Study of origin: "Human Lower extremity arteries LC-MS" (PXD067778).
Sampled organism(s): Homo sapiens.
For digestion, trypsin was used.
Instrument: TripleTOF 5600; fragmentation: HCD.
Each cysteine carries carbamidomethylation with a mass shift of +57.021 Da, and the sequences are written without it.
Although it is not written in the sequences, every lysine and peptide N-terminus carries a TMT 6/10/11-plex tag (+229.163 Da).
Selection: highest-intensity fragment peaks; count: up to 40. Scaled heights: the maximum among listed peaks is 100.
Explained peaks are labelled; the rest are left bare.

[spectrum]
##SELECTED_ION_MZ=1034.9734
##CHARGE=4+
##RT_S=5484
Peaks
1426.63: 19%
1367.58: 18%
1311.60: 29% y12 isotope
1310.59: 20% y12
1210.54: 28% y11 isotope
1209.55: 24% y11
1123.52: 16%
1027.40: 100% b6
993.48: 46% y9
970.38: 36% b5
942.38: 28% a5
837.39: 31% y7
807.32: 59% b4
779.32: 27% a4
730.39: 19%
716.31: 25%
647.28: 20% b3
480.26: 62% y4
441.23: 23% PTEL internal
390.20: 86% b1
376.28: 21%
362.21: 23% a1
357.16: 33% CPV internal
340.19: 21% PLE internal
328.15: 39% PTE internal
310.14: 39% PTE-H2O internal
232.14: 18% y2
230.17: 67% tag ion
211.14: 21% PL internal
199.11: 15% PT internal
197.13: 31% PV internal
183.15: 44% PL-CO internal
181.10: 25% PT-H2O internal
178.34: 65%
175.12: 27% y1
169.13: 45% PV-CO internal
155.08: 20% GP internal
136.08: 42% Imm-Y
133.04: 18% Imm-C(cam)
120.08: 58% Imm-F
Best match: CPCCYGPLECPVFPTELAFALDTSEGVNQDTFGR
Confidence: 0.90
Alternatives: none close
Matched intensity: 87%
Cleavages seen: 12 of 33
From protein: Collagen alpha-3(VI) chain (COL6A3, P12111)
Residues the ladder does not order: P2-C3, P7-D22, S24-E25, G26-V27, N28-D30, T31-F32